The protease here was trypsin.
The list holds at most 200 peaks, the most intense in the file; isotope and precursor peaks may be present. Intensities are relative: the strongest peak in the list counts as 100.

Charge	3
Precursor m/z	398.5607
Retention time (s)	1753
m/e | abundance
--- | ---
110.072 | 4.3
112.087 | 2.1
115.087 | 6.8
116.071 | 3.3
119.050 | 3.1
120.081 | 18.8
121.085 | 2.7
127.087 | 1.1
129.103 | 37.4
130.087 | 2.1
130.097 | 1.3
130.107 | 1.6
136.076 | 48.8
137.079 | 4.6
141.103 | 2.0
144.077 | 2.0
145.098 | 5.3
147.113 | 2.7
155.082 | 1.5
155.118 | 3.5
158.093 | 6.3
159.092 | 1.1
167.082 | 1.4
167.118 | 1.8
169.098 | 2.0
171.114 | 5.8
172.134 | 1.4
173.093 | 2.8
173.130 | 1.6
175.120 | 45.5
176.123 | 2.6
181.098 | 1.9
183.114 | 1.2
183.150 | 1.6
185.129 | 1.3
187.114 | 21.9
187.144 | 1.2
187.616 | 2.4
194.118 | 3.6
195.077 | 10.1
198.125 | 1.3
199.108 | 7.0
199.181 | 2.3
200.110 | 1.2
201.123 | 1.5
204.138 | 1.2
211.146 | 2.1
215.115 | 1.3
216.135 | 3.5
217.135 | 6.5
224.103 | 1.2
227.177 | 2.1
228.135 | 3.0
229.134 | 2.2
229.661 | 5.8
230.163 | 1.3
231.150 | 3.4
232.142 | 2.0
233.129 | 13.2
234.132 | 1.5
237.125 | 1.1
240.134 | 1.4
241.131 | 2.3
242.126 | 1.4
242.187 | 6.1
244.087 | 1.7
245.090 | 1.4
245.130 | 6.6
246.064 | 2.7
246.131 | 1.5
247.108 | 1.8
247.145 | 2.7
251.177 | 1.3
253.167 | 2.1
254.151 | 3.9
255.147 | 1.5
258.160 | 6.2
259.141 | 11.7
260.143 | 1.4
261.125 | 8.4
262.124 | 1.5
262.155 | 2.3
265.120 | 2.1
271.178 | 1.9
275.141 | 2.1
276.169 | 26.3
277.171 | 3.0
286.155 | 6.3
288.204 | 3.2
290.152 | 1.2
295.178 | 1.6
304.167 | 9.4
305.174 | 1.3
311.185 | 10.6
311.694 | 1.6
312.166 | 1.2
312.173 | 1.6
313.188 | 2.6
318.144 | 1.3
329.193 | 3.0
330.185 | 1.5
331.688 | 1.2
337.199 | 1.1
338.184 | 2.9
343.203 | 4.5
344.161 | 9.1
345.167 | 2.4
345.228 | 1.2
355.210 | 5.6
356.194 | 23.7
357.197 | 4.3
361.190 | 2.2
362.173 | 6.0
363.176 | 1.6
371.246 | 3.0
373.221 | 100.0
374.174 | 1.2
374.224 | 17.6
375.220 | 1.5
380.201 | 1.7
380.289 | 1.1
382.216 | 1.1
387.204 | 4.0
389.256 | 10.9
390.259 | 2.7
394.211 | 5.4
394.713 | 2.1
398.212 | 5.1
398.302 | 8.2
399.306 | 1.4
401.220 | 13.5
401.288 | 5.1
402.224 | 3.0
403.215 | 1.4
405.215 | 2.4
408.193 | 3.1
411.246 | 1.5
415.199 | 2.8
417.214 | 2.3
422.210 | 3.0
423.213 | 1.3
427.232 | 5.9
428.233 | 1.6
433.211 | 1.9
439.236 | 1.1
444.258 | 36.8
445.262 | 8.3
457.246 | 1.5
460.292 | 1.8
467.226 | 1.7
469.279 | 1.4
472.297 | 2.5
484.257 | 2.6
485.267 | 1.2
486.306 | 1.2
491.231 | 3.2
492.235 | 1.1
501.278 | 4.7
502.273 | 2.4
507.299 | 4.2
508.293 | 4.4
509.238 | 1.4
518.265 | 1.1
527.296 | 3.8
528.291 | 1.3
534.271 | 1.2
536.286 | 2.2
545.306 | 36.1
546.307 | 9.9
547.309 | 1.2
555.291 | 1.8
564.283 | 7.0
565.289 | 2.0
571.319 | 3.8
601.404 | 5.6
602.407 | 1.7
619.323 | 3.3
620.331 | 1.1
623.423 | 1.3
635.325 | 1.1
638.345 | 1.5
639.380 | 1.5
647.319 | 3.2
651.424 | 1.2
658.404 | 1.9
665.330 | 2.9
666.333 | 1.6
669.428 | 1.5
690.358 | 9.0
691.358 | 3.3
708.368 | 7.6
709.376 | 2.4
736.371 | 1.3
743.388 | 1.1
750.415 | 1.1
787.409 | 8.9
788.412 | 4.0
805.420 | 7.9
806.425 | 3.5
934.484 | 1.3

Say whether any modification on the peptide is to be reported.
No reportable modification.

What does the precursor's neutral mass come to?
Multiplying (m/z − 1.00728) by 3 gives a neutral mass of 1192.660 Da.

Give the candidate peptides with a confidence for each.
IKFPYTAPTR (prob. 0.99)

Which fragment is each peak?
| m/z | ion |
|---|---|
| 175.120 | y(1) |
| 276.169 | y(2) |
| 373.221 | y(3) |
| 187.114 | y(3)(2+) |
| 444.258 | y(4) |
| 545.306 | y(5) |
| 708.368 | y(6) |
| 805.420 | y(7) |
| 403.215 | y(7)(2+) |
| 242.187 | b(2) |
| 389.256 | b(3) |
| 486.306 | b(4) |
| 750.415 | b(6) |
| 158.093 | y(1)-17 |
| 258.160 | y(2)-18 |
| 259.141 | y(2)-17 |
| 355.210 | y(3)-18 |
| 356.194 | y(3)-17 |
| 427.232 | y(4)-17 |
| 527.296 | y(5)-18 |
| 690.358 | y(6)-18 |
| 787.409 | y(7)-18 |
| 394.211 | y(7)-18(2+) |
| 934.484 | y(8)-18 |
| 371.246 | b(3)-18 |
| 469.279 | b(4)-17 |
| 501.278 | b(9)-18(2+) |
| 141.103 | int AP-28 |
| 145.098 | int TA-28 |
| 155.082 | int TA-18 |
| 169.098 | int AP |
| 171.114 | int PT-28 |
| 173.093 | int TA |
| 181.098 | int PT-18 |
| 199.108 | int PT |
| 217.135 | int FP-28 |
| 233.129 | int PY-28 |
| 237.125 | int YT-28 |
| 245.130 | int FP |
| 247.108 | int YT-18 |
| 261.125 | int PY |
| 265.120 | int YT |
| 344.161 | int PYT-18 |
| 362.173 | int PYT |
| 408.193 | int FPY |
| 433.211 | int PYTA |
| 509.238 | int FPYT |
| 536.286 | int KFPY |
| 112.087 | immonium R-17 |
| 120.081 | immonium F |
| 136.076 | immonium Y |
| 121.085 | immonium F+i |
| 137.079 | immonium Y+i |
| 176.123 | y(1)+i |
| 187.616 | y(3)(2+)+i |
| 200.110 | int PT+i |
| 234.132 | int PY-28+i |
| 246.131 | int FP+i |
| 260.143 | y(2)-17+i |
| 277.171 | y(2)+i |
| 345.167 | int PYT-18+i |
| 357.197 | y(3)-17+i |
| 363.176 | int PYT+i |
| 374.224 | y(3)+i |
| 390.259 | b(3)+i |
| 394.713 | y(7)-18(2+)+i |
| 428.233 | y(4)-17+i |
| 445.262 | y(4)+i |
| 546.307 | y(5)+i |
| 547.309 | y(5)+2i |
| 691.358 | y(6)-18+i |
| 709.376 | y(6)+i |
| 788.412 | y(7)-18+i |
| 806.425 | y(7)+i |

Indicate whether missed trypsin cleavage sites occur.
Yes; the enzyme missed 1, after K2.